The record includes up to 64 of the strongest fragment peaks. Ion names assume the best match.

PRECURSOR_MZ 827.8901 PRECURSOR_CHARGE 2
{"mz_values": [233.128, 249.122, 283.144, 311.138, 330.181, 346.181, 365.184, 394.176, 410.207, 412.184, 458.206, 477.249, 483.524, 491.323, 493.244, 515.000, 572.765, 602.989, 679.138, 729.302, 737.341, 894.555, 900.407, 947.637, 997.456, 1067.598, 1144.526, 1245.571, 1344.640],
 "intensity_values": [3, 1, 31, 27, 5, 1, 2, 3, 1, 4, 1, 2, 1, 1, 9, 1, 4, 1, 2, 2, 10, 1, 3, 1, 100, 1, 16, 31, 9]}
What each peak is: 346.181 (y3); 737.341 (y6); 900.407 (y7); 997.456 (y8); 1144.526 (y9); 572.765 (y9^2); 1245.571 (y10); 1344.640 (y11); 311.138 (b2); 410.207 (b3); 493.244 (b4-H2O); 283.144 (a2); 249.122 (int. TF)
Peptide matches: {"YFVTFPYPYMNGR": "99%"}
Molecular formula: C81H107N17O19S | Monoisotopic mass: 1653.7650 Da | Bond coverage: 7 of 12 | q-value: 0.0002 | Protein match: Leucine--tRNA ligase, cytoplasmic (Lars1, Q8BMJ2) | Neutral mass: 1653.766 Da

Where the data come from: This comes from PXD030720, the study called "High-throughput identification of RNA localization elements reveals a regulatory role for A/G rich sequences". The biological material was derived from Mus musculus. Experimental condition: material: RNA pull-down eluate from differentiated neuronal cell lysate; extract: desthiobiotinylated RNA affinity purification. Proteolytic enzyme: trypsin. The instrument used was Q Exactive HF. Charge deconvolution was applied to those fragments whose charge was readable.